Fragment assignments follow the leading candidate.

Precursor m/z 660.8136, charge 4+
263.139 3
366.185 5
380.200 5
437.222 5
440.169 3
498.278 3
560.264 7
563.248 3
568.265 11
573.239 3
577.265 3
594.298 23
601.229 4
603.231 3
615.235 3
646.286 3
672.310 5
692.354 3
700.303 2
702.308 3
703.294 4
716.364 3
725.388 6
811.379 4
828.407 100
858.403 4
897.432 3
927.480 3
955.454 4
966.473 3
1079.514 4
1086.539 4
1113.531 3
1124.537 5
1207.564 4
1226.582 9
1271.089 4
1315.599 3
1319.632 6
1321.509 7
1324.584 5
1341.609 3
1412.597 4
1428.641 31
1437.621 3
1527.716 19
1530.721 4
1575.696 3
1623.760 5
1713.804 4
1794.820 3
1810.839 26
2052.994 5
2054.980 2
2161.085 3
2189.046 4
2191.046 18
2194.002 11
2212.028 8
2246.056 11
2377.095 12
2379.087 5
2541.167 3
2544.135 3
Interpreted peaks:
y5: 594.298
y6 2+ +H: 366.185
y7 +P: 828.407
y9 +NH: 1079.514
y10 +F: 1226.582
y11 +D: 1341.609
y12 +S: 1428.641
y13 +V: 1527.716
y14 +W: 1713.804
y15 +P: 1810.839
y18 +GGK: 2052.994
y22: 2541.167
y22 2+: 1271.089
b2 +VY: 263.139
b7: 702.308
b10 +KPW: 1113.531
b17 2+: 955.454
y7-NH3: 811.379
y11-NH3: 1324.584
b16-H2O: 1794.820
First choice: VYMGHGGKPWVSDFNHPHYQAGR - 99%
Formula: C120H166N36O31S | Calculated mass: 2639.2240 Da | Precursor mass error: +0.5 ppm | Intensity explained: 55% | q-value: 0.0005 | Protein: Cytosolic non-specific dipeptidase (Cndp2, Q9D1A2) | Protein's organism: Mus musculus | Order taken from the database: M3-H5, N15-H16, Y19-R23

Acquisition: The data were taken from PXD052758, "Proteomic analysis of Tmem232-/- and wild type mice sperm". Species sampled: Mus musculus. Conditions of this sample: material: sperm from caudal epididymis; time: 8 weeks old; multiplexed genotypes: Tmem232 knockout and wild type. Proteins were proteolysed with trypsin. Source instrument: timsTOF Pro. Note that fragments of known charge are reported as if singly charged.